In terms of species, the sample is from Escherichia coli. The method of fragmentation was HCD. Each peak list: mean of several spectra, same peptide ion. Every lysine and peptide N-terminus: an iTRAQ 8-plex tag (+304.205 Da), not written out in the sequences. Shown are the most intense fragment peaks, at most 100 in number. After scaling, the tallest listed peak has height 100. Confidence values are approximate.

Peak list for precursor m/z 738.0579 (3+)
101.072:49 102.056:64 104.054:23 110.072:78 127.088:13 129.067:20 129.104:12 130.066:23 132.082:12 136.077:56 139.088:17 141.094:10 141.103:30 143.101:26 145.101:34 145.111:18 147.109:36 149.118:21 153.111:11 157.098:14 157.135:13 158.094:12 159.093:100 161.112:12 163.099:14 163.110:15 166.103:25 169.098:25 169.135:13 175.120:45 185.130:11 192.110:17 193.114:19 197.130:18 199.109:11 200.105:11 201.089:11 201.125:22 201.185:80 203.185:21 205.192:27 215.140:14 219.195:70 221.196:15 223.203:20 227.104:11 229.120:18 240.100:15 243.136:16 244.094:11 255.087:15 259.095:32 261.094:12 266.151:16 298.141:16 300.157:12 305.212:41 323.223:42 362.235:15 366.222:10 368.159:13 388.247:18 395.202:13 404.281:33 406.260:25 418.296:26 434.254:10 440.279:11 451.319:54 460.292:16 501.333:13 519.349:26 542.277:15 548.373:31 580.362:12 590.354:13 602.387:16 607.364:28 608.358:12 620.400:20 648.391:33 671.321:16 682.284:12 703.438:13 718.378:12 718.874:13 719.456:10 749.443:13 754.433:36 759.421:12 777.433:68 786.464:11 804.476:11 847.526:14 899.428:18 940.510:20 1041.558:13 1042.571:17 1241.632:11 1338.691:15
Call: TLEEPPAETWFFLATR (99%)
Modified residues: only the fixed ones
Calculated monoisotopic mass: 2211.1519 Da
Cleavages seen: 13 of 15
Protein: DNA polymerase III subunit delta' (holB, P28631)
Peak assignments:
  102.06 E immonium
  158.09 y1-NH3
  159.09 W immonium
  175.12 y1
  266.15 PPA internal
  298.14 PAE internal
  305.21 cleaved tag
  395.20 EPPA internal
  406.26 b1
  460.29 y4
  501.33 b2-H2O
  519.35 b2
  607.36 y5
  608.36 y5+i
  620.40 a3
  648.39 b3
  718.38 y12²⁺
  718.87 y12²⁺+i
  749.44 a4
  754.43 y6
  759.42 b4-H2O
  777.43 b4
  940.51 y7
  1041.56 y8
  1042.57 b7
  1241.63 y10
  1338.69 y11